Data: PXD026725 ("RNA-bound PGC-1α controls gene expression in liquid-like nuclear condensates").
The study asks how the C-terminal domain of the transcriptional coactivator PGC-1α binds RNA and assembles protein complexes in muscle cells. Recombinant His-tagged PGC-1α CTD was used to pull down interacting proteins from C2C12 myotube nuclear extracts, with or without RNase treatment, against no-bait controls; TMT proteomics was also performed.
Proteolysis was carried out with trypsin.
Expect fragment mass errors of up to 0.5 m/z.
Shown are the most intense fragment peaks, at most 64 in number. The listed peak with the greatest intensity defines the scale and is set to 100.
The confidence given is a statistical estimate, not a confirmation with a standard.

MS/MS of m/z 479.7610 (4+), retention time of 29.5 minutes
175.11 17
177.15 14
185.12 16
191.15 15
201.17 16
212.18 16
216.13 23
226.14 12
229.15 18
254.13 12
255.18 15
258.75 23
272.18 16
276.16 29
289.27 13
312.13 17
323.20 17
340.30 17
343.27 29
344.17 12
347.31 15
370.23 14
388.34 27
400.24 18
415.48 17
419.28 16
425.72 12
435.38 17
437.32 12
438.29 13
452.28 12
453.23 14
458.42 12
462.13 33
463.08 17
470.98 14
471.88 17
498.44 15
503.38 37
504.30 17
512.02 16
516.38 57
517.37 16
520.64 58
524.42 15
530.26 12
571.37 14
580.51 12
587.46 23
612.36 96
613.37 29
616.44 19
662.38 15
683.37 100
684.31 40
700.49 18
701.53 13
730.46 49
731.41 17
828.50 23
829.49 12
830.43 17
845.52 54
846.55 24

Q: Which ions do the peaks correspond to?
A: 419.28 is y4, 516.38 is y5, 587.46 is y6, 700.49 is y7, 828.50 is y8, 471.88 is y9(2+), 520.64 is y10(2+), 216.13 is b2, 400.24 is b4, 517.37 is y5 iso1, 829.49 is y8 iso1

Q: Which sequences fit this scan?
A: SKPSSQFDPNKLAPSGKK
ID confidence: 0.99